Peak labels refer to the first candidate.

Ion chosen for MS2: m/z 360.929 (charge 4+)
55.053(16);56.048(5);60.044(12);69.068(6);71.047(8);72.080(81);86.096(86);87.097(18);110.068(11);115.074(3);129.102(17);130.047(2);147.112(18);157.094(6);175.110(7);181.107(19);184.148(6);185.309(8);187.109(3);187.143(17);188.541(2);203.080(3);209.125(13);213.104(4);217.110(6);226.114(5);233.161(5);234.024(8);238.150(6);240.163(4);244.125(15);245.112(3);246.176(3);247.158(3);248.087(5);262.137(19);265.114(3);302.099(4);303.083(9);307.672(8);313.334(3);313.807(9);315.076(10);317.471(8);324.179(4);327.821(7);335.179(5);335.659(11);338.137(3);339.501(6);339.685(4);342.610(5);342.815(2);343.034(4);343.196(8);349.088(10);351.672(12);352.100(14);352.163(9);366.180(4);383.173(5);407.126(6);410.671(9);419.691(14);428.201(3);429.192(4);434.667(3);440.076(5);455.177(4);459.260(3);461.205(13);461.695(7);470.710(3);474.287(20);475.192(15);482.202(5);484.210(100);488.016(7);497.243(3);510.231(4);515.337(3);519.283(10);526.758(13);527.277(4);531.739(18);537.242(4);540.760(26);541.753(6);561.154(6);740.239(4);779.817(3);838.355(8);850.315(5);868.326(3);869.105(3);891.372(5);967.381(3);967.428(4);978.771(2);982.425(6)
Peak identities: y1 +K (147.112), y2 +D (262.137), y3(2+) +V (181.107), y4 +L (474.287), b3 +VKD (343.196), b8 (838.355), b8(2+) (419.691), b9 +E (967.428), b9(2+) (484.210), b10(2+) +L (540.760), y1-H2O (129.102), y2-H2O (244.125), y2-NH3 (245.112), b10-H2O(2+) (531.739), internal-DGE (302.099), internal-KDEH (510.231), imm V (72.080), imm L/I (86.096)
What it could be:
- VKDEHGDGELVDK | 99%
Explained intensity: 47% | Neutral mass: 1439.687 Da

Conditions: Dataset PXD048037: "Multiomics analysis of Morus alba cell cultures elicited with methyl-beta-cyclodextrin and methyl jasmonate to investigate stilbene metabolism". The biological source of the sample is Morus alba. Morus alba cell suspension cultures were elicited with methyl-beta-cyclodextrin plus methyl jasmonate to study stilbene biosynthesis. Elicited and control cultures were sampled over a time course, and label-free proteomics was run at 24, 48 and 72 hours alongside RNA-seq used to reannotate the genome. Enzyme used for proteolysis: trypsin. Acquisition: CID on 6550 iFunnel Q-TOF LC/MS.